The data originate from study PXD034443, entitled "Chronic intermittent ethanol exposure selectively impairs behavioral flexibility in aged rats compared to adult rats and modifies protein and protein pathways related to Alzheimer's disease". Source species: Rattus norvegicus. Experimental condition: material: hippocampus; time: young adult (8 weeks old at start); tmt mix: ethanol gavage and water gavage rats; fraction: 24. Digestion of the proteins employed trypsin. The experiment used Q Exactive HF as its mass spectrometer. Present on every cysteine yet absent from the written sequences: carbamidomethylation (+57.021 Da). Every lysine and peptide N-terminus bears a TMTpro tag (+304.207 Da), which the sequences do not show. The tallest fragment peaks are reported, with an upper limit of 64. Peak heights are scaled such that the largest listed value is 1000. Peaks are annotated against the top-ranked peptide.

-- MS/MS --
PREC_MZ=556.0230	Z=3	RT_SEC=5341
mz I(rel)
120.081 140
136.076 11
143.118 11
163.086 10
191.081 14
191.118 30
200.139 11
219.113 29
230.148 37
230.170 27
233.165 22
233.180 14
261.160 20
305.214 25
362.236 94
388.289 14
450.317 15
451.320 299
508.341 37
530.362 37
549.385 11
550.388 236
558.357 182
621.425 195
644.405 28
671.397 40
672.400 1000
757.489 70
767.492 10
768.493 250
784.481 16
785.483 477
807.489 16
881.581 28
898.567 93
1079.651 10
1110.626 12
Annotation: 451.32 is y(1) +K, 550.39 is y(2) +V, 621.43 is y(3) +A, 768.49 is y(4) +F, 881.58 is y(5) +I, 362.24 is b(1) +G, 558.36 is b(3) +PV, 672.40 is b(4) +N, 785.48 is b(5) +I, 898.57 is b(6) +I, 644.41 is y(9)-NH3^2+, 530.36 is a(3), 757.49 is a(5), 191.12 is internal FA-CO, 219.11 is internal FA, 233.17 is internal IF-CO, 261.16 is internal IF, 120.08 is Imm-F, 305.21 is whole tag
ID: GPVNIIFAVK
Chance of being right: 99%
Chemical formula: C67[13C]14H134N14[15N]4O18 | Calculated monoisotopic mass: 1665.0475 Da | Error: -0.2 ppm | Share of listed intensity explained: 91% | Backbone bonds with an ion: 8 of 9 | Observed mass: 1665.047 Da | Order not fixed by the main ion series: P2-V3